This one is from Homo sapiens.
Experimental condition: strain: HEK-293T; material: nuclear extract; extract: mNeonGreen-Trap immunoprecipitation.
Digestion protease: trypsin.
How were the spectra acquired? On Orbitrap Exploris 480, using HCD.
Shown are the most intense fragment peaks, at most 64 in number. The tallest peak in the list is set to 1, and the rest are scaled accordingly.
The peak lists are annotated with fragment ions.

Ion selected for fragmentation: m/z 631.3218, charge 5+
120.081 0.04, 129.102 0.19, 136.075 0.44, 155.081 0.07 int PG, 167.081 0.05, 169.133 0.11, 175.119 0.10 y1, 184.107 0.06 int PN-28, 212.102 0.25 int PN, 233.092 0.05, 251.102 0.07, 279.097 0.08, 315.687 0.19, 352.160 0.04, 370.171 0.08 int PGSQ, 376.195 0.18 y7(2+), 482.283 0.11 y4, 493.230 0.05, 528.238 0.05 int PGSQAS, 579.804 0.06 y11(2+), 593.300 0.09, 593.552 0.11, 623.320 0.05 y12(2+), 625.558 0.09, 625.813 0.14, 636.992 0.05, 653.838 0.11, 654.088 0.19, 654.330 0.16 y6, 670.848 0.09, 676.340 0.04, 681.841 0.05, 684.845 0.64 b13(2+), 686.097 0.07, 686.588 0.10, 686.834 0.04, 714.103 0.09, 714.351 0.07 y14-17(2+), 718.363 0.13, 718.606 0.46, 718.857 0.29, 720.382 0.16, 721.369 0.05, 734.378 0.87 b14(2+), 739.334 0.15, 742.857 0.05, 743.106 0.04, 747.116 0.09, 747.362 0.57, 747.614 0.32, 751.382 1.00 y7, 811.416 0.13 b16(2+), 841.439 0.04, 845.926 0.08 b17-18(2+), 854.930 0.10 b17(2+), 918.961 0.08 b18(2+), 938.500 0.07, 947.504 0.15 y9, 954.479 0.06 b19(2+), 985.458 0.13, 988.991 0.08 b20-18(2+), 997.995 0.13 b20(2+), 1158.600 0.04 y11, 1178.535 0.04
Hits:
* AARPEIADRATSEVPGSQASPNPVPGDGLHR [90%]
Modifications: none; Monoisotopic mass: 3151.5759 Da; Bond coverage: 12 of 30; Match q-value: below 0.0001; Protein's organism: Homo sapiens; Stretches of unproven order: A1-E13, P15-G16, P21-N22, P23-V24, G26-D27, G28-H30